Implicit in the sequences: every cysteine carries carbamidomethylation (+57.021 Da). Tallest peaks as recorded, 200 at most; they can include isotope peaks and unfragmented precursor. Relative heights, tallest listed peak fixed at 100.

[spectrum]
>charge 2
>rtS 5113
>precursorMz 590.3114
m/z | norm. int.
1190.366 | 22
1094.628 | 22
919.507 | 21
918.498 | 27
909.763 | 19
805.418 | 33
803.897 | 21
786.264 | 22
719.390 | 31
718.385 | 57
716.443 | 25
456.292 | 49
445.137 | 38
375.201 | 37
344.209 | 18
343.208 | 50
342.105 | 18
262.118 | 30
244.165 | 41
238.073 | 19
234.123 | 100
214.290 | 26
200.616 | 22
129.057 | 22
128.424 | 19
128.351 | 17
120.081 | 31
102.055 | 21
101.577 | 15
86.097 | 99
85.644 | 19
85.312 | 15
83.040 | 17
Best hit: NFLSPYVSPR, 0.90
Modified residues: none
Molecular formula: C55H82N14O15
Calculated mass: 1178.6084 Da
Error: -0.1 ppm
Intensity explained: 46%
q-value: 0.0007
Protein match: Transferrin receptor protein 1 (LOC115573414, A0A671UJZ8)
Residues: 696-705
Observed mass: 1178.608 Da
Residues whose order the peaks leave open: N1-F2, P5-R10
Interpreted peaks: {"86.10": "imm. L/I", "120.08": "imm. F", "234.12": "a2", "262.12": "b2", "375.20": "b3", "718.39": "y6", "719.39": "y6 13C", "805.42": "y7", "918.50": "y8", "919.51": "y8 13C"}

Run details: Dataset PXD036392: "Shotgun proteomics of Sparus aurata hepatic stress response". organism=Sparus aurata. Sample details: material: liver; trial: net handling; time: 45 days. The peptides result from digestion with trypsin. For these measurements the instrument was Q Exactive.